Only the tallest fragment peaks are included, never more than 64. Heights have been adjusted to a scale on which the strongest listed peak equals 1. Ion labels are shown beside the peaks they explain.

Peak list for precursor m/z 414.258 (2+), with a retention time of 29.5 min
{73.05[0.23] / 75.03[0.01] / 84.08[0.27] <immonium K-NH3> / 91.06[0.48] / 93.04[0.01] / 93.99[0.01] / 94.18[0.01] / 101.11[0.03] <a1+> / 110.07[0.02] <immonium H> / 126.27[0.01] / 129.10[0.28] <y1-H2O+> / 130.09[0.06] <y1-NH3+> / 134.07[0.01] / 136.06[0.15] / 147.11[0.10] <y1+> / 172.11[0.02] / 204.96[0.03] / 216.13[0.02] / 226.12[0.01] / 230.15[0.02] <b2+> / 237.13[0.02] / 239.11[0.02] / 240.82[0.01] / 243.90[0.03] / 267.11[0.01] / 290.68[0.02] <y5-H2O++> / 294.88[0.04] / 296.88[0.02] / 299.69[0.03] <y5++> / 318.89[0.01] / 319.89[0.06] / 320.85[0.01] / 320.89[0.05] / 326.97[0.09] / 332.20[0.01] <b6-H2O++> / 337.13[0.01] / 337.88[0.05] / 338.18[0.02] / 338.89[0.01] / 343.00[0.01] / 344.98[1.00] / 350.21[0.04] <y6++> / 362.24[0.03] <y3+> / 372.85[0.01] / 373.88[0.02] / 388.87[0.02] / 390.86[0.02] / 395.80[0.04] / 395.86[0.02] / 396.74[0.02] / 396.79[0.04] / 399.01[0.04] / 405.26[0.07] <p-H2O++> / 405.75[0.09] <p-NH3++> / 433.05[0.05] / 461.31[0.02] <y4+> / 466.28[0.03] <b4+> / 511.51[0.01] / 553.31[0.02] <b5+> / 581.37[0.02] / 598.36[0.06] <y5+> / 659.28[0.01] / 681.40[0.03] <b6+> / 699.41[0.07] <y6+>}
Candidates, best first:
- KTHVSKK, 99%
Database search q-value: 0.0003; Protein: Extended synaptotagmin-2 (ESYT2, A0FGR8); Protein positions: 840-846; Protein's organism: Homo sapiens; Residues the ladder does not order: none

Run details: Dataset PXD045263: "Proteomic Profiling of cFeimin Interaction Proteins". The sample analysed here came from Homo sapiens. Experimental condition: strain: HSkMC; material: skeletal muscle cells; genotype: overexpression of Flag-tagged cFeimin; treatment: adenoviral infection; bait Flag-cFeimin; time: 48 h differentiation; extract: anti-Flag (DYKDDDK) agarose pull-down; fraction: gel region 75-150 kDa. enzyme=trypsin. How were the spectra acquired? On Orbitrap Fusion, using HCD.